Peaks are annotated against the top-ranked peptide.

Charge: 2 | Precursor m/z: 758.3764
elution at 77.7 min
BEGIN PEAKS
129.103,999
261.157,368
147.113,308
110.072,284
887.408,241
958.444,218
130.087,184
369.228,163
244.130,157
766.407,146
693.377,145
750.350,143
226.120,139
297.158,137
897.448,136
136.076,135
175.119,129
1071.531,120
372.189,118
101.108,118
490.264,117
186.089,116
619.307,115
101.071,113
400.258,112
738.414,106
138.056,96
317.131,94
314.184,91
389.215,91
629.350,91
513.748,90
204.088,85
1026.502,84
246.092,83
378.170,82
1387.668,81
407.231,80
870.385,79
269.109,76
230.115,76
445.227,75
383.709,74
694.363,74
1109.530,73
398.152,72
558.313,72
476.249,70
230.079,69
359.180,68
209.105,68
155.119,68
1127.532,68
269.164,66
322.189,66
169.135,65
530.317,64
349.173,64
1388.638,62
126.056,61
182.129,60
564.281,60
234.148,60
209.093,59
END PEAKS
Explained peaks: 101.071 (Imm-Q), 101.108 (a(1)), 110.072 (Imm-H), 129.103 (y(1)-H2O), 130.087 (y(1)-NH3), 147.113 (y(1)), 182.129 (b(2)-H2O), 186.089 (internal AN), 209.105 (internal AH), 230.115 (internal TQ), 244.130 (y(2)-NH3), 246.092 (internal NM), 261.157 (y(2)), 269.109 (internal HM), 297.158 (b(3)-NH3), 314.184 (b(3)), 317.131 (internal ANM), 322.189 (internal LAH), 359.180 (internal NML), 372.189 (y(3)-NH3), 383.709 (b(7)(2+)), 389.215 (y(3)), 398.152 (internal HME), 445.227 (b(4)), 490.264 (y(4)), 513.748 (b(9)(2+)), 530.317 (a(5)), 558.313 (b(5)), 564.281 (b(10)(2+)), 619.307 (y(5)), 629.350 (b(6)), 738.414 (a(7)), 750.350 (y(6)), 766.407 (b(7)), 870.385 (y(7)-NH3), 887.408 (y(7)), 897.448 (b(8)), 958.444 (y(8)), 1026.502 (b(9)), 1071.531 (y(9)), 1109.530 (b(10)-H2O), 1127.532 (b(10)), 1387.668 (y(12))
Match: KANMLAHMETQNK
Confidence: 0.99
Modifications: none | Molecular formula: C62H106N20O20S2 | Monoisotopic mass: 1514.7334 Da | Explained intensity: 76% | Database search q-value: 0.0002 | Neutral mass: 1514.738 Da | Order not shown by the fragments: A2-N3

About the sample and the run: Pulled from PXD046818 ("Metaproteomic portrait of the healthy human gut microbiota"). Recorded for this sample: organism: human gut metagenome; material: feces; clinical group: healthy. The protease here was trypsin. For these measurements the instrument was orbitrap and fragmentation was done by HCD.